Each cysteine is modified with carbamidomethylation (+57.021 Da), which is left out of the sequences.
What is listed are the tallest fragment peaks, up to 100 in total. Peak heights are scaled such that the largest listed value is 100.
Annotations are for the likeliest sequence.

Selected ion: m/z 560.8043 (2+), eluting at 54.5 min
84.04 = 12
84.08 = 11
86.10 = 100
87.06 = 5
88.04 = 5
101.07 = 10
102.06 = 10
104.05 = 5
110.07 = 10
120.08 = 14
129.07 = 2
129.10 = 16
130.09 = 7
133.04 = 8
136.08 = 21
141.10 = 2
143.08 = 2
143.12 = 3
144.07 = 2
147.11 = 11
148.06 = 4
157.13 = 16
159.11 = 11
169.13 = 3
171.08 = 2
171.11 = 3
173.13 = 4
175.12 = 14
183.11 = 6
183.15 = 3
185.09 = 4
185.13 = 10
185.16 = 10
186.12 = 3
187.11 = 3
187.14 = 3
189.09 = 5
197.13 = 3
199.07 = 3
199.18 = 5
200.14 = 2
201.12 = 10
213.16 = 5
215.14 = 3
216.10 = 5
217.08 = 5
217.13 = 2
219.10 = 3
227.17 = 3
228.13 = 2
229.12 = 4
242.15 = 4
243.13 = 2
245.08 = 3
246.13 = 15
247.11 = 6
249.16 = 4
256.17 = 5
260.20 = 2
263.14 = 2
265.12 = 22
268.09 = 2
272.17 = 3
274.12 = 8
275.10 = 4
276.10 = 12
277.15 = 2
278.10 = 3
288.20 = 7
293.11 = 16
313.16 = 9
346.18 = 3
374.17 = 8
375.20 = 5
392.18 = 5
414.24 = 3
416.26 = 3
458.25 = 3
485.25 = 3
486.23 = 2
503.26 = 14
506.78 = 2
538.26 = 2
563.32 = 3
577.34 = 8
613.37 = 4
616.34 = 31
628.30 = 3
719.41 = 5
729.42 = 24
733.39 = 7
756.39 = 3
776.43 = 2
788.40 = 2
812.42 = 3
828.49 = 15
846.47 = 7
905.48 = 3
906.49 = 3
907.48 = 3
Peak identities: {"imm(E-H2O)": 84.04, "imm(L/I)": 86.10, "imm(Q)": 101.07, "a(1)+": 102.06, "imm(Y)": 136.08, "y(1)+": 175.12, "internal-VI-CO": 185.16, "internal-IL-CO": 199.18, "internal-VI": 213.16, "internal-IL": 227.17, "internal-LQ": 242.15, "internal-YV": 263.14, "a(2)+": 265.12, "b(2)-H2O+": 275.10, "b(2)+": 293.11, "b(3)-H2O+": 374.17, "y(3)+": 375.20, "b(3)+": 392.18, "y(4)-H2O+": 485.25, "y(4)-NH3+": 486.23, "y(4)+": 503.26, "y(5)+": 616.34, "y(6)+": 729.42, "y(7)+": 828.49}
Proposed sequence: EYVILQAER
Est. probability: 99%
Calculated mass: 1119.5924 Da
Precursor error: +1.4 ppm
Matched intensity: 47%
Backbone bonds with an ion: 6 of 8
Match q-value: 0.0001
Taxon: Giardia intestinalis
Neutral mass: 1119.594 Da
Order taken from the database: E1-Y2, A7-E8

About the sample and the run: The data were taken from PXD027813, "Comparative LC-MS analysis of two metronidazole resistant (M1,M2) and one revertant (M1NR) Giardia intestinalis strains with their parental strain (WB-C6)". The sample was obtained from Giardia lamblia ATCC 50803. Conditions of this sample: material: trophozoite cells; medium: TYI-S-33; strain: WB-C6; genotype: parental, metronidazole sensitive. Proteolysis: trypsin. Data were collected with HCD fragmentation on Q Exactive Plus.